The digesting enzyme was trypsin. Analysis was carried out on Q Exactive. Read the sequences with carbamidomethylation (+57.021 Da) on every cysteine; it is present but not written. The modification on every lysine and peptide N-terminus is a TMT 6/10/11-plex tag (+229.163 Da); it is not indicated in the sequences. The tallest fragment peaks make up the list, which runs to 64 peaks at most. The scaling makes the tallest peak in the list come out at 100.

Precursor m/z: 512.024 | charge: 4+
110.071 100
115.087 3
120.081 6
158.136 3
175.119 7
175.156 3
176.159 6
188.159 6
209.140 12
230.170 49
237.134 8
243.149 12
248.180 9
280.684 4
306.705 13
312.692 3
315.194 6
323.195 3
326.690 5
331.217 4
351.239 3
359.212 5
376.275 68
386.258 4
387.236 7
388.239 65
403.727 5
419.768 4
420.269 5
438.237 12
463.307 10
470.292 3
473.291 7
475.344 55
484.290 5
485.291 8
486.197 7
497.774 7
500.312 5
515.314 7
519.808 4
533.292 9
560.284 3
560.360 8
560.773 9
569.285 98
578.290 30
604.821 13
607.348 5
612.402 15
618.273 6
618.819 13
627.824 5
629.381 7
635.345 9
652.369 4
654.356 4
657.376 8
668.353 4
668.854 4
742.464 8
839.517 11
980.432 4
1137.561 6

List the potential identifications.
ERHPGS(ph)FDVVHVK
Match probability: 0.99

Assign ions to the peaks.
110.071,immonium H
120.081,immonium F
209.140,internal VH-CO
230.170,cleaved tag
237.134,internal VH
306.705,y3++
326.690,b3++
331.217,a1+
359.212,b1+
376.275,y1+
403.727,b5++
438.237,b6-H3PO4++
475.344,y2+
515.314,b2+
569.285,b8-H3PO4++
612.402,y3+
618.273,b8++
618.819,b9-H3PO4++
635.345,b3-NH3+
652.369,b3+
668.353,b10-H3PO4++
668.854,b10-H3PO4++ 13C
1137.561,b8-H3PO4+